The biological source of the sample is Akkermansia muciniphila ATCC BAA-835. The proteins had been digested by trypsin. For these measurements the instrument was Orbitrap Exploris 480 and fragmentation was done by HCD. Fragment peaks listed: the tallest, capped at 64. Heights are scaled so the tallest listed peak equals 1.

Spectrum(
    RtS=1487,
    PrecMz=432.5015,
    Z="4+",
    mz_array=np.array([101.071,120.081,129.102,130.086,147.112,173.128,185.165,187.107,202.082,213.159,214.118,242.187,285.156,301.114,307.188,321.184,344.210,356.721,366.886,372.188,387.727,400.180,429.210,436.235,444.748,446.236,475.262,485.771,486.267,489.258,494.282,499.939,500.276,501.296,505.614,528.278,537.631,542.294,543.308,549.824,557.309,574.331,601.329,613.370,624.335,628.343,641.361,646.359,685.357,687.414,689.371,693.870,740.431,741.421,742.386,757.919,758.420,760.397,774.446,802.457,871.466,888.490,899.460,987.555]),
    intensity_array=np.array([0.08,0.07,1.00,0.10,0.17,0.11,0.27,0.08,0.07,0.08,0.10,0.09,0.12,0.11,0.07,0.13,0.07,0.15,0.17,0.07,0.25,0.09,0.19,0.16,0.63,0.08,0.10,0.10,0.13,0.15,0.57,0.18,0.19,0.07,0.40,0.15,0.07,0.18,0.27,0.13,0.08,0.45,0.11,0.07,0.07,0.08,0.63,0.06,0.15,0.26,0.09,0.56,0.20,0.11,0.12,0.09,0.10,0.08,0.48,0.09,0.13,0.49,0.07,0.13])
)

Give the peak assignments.
147.112: y1
475.262: y4
574.331: y5
687.414: y6
344.210: y6 2+
774.446: y7
387.727: y7 2+
888.490: y8
444.748: y8 2+
987.555: y9
494.282: y9 2+
601.329: y11 2+
693.870: y13 2+
757.919: y14 2+
505.614: y14 3+
543.308: y15 3+
213.159: b2
641.361: b6
321.184: b6 2+
740.431: b7
129.102: y1-H2O
130.086: y1-NH3
557.309: y5-NH3
871.466: y8-NH3
436.235: y8-NH3 2+
485.771: y9-NH3 2+
685.357: y13-NH3 2+
624.335: b6-NH3
185.165: a2
613.370: a6
202.082: int. NS
214.118: int. VN
242.187: int. LK
301.114: int. GQD
400.180: int. GQDV
429.210: int. KGQD
101.071: Imm-Q
758.420: y14 2+ 13C

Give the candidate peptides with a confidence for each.
VLKGQDVVNSIVRGDK
Confidence in the match: firm, 99%

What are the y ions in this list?
y1, y4, y5, y6, y7, y8, y9, y11, y13, y14 and y15.

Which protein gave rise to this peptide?
Peptidyl-prolyl cis-trans isomerase (Amuc_0949, B2UQP6), residues 148 to 163.

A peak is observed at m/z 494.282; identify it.
For m/z 494.282, the assignment is y9 2+: the last 9 residues (VNSIVRGDK), charge 2+.